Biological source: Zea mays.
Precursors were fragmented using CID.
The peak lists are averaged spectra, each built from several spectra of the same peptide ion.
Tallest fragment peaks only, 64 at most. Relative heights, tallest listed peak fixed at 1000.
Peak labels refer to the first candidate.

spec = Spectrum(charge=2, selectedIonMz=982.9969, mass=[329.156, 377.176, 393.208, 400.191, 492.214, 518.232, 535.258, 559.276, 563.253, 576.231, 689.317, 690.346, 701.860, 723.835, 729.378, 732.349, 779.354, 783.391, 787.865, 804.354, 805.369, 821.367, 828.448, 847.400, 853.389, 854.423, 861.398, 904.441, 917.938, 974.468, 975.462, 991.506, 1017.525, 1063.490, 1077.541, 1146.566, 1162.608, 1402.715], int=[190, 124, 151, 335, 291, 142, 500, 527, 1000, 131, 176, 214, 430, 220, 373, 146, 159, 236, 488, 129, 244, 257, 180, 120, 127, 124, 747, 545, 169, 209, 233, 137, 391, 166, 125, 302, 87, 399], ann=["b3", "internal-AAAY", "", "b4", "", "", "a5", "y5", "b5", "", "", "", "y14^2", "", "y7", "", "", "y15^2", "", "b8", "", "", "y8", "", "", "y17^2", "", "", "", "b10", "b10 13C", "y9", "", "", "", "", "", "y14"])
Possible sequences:
#1 WAAAYPGSGLYVGLPASER (confidence 0.99)
Monoisotopic mass: 1963.9792 Da | Order not shown by the fragments: W1-A2, P6-S8, G9-L10, G13-L14, P15-R19